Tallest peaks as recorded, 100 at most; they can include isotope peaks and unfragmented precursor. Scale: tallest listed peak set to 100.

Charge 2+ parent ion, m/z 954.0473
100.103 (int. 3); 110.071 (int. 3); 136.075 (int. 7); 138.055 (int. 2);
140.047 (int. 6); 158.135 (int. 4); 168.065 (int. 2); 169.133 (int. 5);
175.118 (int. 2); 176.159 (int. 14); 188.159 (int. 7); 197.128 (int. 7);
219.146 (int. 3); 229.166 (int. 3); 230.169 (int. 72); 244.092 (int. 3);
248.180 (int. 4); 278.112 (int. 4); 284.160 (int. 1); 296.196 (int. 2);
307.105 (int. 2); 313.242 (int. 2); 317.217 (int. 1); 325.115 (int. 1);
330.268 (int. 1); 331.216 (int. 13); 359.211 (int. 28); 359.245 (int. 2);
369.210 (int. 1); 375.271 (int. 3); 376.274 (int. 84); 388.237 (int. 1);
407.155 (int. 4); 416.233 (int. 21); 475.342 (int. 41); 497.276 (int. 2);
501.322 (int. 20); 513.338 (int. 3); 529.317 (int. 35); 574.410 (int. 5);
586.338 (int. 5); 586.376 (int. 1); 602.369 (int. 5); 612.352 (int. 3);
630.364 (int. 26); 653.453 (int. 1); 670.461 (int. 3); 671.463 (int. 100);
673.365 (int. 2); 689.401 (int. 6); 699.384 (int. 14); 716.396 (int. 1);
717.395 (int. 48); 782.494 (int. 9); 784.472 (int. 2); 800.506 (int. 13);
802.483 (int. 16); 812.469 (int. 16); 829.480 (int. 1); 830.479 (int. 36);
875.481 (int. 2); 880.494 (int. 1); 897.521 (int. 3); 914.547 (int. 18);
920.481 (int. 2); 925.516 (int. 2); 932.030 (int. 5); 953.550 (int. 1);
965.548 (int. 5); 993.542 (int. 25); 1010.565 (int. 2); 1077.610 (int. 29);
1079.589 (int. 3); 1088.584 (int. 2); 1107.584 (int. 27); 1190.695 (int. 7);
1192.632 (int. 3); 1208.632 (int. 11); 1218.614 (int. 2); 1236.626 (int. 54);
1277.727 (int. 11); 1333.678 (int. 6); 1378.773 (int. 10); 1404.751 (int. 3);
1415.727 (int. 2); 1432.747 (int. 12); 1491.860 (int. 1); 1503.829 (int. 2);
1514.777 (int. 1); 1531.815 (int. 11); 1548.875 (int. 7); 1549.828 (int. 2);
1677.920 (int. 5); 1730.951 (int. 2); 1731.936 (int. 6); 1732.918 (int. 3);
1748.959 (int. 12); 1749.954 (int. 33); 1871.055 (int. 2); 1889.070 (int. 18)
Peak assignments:
136.075: imm. Y
169.133: int(PV-CO)
197.128: int(PV)
230.169: intact tag
244.092: int(NE)
278.112: int(YN)
296.196: int(PVV)
331.216: a(1)
359.211: b(1)
359.245: y(1)-NH3
376.274: y(1)
388.237: a(2)
407.155: int(YNE)
416.233: b(2)
475.342: y(2)
501.322: a(3)
529.317: b(3)
574.410: y(3)
602.369: a(4)
612.352: b(4)-H2O
630.364: b(4)
653.453: y(4)-H2O
671.463: y(4)
689.401: a(5)
699.384: b(5)-H2O
717.395: b(5)
782.494: y(5)-H2O
800.506: y(5)
802.483: a(6)
812.469: b(6)-H2O
830.479: b(6)
897.521: y(6)-NH3
914.547: y(6)
965.548: a(7)
993.542: b(7)
1077.610: y(7)
1079.589: a(8)
1107.584: b(8)
1190.695: y(8)
1208.632: a(9)
1218.614: b(9)-H2O
1236.626: b(9)
1277.727: y(9)
1333.678: b(10)
1378.773: y(10)
1404.751: a(11)
1415.727: b(11)-NH3
1432.747: b(11)
1491.860: y(11)
1503.829: a(12)
1514.777: b(12)-NH3
1531.815: b(12)
1548.875: y(12)
Putative IDs:
  [TMT6plex]-EGLTSIYNEPVVK[TMT6plex] 99%
Modified residues: a TMT 6/10/11-plex tag on the N-terminus and a TMT 6/10/11-plex tag on K13 | Formula: C81[13C]8H145N17[15N]2O26 | Error: -0.9 ppm | Share of listed intensity explained: 83% | Bond coverage: 12 of 12 | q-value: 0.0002 | From protein: Uncharacterized protein (NEMVEDRAFT_v1g88578, A7RP31) | Neutral mass: 1906.080 Da | Order not shown by the fragments: none

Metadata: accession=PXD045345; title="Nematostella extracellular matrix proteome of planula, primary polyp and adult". Sample organism: Nematostella vectensis. Conditions of this sample: material: decellularized mesoglea (extracellular matrix). Proteins were cut into peptides with trypsin. Mass spectrometer used: Q Exactive.